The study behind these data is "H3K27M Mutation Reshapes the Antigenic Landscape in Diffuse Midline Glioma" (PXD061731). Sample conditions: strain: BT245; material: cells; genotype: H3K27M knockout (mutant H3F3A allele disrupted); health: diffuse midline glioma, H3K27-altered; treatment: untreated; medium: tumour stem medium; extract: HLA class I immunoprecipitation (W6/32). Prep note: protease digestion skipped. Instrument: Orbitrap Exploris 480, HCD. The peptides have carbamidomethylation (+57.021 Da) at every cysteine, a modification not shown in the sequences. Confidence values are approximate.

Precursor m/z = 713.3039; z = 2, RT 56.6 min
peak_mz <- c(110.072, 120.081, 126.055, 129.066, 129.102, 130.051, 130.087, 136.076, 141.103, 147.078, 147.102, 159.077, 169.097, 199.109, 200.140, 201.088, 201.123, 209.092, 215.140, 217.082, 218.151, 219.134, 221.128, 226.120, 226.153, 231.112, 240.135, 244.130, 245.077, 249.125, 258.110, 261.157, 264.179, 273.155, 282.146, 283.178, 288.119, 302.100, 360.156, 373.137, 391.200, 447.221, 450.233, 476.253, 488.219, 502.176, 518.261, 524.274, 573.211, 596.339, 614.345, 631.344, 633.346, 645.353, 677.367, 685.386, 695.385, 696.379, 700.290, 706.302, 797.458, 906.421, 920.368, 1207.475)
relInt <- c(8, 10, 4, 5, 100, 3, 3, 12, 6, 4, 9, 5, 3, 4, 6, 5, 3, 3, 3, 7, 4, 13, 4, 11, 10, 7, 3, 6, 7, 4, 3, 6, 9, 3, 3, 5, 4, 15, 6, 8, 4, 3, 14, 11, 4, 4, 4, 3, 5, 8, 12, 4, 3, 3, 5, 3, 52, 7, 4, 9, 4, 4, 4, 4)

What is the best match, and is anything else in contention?
DEGAEPTGYSAELS
Confidence: very high, 99%

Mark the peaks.
219.13  y2
245.08  b2
302.10  b3
373.14  b4
502.18  b5
700.29  b7
920.37  b9
1207.48  b12
201.12  y2-H2O
906.42  y9-H2O
217.08  a2
136.08  Y immonium

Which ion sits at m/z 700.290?
m/z 700.290 is labelled b7, which refers to the first 7 residues (DEGAEPT), charge 1+.

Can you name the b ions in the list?
b2, b3, b4, b5, b7, b9 and b12.